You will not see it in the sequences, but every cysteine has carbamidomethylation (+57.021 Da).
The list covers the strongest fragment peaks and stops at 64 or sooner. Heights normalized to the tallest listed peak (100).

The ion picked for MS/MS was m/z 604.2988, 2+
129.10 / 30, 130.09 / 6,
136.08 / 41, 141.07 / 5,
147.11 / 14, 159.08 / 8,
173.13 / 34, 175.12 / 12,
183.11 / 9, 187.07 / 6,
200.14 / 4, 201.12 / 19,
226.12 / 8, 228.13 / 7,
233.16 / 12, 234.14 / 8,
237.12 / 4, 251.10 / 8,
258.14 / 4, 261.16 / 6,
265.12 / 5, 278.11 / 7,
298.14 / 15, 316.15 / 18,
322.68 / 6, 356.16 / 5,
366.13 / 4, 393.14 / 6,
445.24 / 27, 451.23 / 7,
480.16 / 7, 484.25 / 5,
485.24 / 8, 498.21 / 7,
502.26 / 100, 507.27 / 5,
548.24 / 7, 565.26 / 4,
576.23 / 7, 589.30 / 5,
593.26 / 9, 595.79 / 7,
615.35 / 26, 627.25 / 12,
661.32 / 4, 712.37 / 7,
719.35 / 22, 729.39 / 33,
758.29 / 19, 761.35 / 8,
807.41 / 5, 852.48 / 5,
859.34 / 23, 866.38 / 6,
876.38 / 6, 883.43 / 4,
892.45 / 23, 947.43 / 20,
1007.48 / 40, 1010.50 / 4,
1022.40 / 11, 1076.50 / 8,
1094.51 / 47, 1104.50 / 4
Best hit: LSDYNIGPNSK 0.99
Mods: none
Formula: C52H82N14O19
Explained intensity: 67%
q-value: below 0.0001
Residues the ladder does not order: P8-N9
Ions assigned:
y(1)-H2O: 129.10
y(1)-NH3: 130.09
Y immonium: 136.08
y(1): 147.11
a(2): 173.13
b(2)-H2O: 183.11
int. NI-CO: 200.14
b(2): 201.12
int. NI: 228.13
y(2): 234.14
int. YN: 278.11
b(3)-H2O: 298.14
b(3): 316.15
int. GPNS: 356.16
int. SDY: 366.13
int. DYN: 393.14
y(4): 445.24
y(5)-H2O: 484.25
y(5)-NH3: 485.24
y(5): 502.26
a(5): 565.26
b(5)-NH3: 576.23
b(5): 593.26
y(6): 615.35
y(7)-NH3: 712.37
y(7): 729.39
y(8): 892.45
y(9): 1007.48
y(10)-H2O: 1076.50
y(10): 1094.51
Likely also present: GEYTMEYCR (2+, m/z 604.74): y(1) 175.12, b(2) 187.07, y(3) 498.21, y(4) 627.25, y(5) 758.29, y(6) 859.34, y(7) 1022.40

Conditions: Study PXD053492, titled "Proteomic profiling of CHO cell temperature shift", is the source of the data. This sample is of Cricetulus griseus origin. The sample: strain: CHO-K1 (monoclonal antibody producing); material: cells; medium: SFM-II; treatment: temperature shift to 31 °C. Digestion of the proteins employed trypsin. Recorded with HCD fragmentation (instrument: Orbitrap Eclipse).